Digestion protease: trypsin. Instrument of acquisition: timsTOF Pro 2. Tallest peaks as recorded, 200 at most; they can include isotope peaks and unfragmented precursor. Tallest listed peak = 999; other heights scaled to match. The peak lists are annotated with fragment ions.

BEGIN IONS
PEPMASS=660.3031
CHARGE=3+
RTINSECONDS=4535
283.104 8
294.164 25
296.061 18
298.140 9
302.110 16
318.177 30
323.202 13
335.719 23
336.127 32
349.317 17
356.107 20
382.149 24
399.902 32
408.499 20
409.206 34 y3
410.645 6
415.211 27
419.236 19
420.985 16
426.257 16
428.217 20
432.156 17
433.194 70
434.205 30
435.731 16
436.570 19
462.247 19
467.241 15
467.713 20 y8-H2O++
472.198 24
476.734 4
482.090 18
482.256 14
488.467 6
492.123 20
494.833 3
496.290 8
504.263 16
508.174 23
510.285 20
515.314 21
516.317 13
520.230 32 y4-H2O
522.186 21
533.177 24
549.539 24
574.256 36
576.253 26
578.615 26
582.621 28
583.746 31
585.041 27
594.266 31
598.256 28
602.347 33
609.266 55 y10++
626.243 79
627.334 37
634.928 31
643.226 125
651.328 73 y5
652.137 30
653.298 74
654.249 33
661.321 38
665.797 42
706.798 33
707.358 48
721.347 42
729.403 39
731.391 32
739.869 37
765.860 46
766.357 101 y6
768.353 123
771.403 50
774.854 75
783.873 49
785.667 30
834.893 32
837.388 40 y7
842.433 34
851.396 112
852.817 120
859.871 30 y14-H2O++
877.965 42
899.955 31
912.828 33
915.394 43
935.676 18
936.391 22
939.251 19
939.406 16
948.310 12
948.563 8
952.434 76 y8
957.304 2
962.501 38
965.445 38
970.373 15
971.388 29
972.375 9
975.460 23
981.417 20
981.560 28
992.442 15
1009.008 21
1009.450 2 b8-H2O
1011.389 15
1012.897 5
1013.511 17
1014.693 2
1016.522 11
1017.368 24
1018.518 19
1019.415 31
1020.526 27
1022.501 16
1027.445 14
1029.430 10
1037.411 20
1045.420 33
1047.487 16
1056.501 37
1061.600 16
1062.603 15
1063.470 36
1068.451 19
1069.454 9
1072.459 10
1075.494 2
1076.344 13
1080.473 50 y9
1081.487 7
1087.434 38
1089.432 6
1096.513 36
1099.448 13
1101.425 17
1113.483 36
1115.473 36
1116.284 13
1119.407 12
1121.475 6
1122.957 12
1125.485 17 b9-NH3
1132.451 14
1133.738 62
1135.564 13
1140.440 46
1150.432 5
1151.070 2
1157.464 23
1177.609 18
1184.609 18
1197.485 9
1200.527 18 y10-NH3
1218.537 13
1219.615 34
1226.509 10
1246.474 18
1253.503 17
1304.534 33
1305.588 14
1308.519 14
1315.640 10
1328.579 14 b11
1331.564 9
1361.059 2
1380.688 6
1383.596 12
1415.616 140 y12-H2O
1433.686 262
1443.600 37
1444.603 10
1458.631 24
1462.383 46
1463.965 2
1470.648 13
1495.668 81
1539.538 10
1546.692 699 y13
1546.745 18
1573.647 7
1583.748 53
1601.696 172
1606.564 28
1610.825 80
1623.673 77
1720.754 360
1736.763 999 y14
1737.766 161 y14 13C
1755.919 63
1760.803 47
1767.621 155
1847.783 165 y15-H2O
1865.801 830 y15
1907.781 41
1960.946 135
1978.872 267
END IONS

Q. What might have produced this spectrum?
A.
- IEW(kyn)LESHQDADIEDFK (85%)

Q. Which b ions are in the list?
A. b11.

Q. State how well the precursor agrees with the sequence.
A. A theoretical m/z of 660.3058 puts the error at -4.1 ppm.

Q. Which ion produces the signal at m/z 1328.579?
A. For m/z 1328.579, the assignment is b11: the first 11 residues (IEWLESHQDAD), charge 1+.